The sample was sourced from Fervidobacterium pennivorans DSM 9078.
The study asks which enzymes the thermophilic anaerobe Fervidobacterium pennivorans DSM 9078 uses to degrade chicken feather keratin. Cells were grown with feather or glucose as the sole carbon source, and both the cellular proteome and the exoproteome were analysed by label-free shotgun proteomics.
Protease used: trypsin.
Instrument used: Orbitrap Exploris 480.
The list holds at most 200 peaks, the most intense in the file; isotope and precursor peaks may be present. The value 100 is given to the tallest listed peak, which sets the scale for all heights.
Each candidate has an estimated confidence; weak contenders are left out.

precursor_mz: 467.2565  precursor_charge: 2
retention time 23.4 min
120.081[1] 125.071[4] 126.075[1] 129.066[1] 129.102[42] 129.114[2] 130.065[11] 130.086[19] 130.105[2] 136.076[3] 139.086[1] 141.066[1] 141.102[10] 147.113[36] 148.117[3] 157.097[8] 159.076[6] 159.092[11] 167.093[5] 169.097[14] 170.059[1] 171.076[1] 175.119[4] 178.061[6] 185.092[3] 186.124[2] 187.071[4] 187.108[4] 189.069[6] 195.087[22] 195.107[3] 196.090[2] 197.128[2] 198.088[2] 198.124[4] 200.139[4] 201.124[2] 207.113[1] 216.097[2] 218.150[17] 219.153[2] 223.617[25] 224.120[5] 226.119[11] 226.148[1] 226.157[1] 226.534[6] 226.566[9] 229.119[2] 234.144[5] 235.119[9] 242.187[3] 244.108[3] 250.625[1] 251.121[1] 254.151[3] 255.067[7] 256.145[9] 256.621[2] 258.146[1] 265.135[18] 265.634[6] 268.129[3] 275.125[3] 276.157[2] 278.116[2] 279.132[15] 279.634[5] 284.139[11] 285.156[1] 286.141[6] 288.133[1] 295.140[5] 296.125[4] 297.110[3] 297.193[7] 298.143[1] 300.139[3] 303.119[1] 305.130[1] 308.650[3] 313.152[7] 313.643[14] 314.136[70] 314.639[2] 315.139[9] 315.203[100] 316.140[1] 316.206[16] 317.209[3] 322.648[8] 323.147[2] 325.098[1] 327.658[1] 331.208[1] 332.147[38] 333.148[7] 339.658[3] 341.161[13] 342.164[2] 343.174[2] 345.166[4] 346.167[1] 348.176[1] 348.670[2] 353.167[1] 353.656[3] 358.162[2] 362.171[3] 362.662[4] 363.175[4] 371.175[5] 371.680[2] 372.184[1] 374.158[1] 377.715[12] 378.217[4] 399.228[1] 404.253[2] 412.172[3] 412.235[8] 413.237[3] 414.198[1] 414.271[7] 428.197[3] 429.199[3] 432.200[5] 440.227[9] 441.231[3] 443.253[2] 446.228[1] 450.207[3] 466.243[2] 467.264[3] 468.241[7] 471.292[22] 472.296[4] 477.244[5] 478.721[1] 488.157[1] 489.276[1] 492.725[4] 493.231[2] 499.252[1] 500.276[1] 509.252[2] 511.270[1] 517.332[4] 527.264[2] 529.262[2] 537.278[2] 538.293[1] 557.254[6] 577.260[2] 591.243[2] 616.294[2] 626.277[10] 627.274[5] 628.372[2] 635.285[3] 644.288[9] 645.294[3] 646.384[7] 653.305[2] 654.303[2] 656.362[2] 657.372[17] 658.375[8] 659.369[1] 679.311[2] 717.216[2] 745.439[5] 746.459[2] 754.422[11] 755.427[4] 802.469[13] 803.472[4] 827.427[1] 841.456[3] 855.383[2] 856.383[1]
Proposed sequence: MGVELKEK 0.90
Calculated mass: 932.5001 Da | Cleavages seen: 7 of 7 | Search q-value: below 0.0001 | Protein match: glutamate formimidoyltransferase (Ferpe_1011, H9UC77) | Neutral mass: 932.498 Da | Peptide ends: one end was not made by the enzyme | Order taken from the database: none
Matched peaks: 129.102 -> y_1-H2O; 130.086 -> y_1-NH3; 147.113 -> y_1; 148.117 -> y_1 isotope; 189.069 -> b_2; 258.146 -> y_2-H2O; 276.157 -> y_2; 288.133 -> b_3; 404.253 -> y_3; 517.332 -> y_4; 628.372 -> y_5-H2O; 646.384 -> y_5; 745.439 -> y_6; 802.469 -> y_7; 803.472 -> y_7 isotope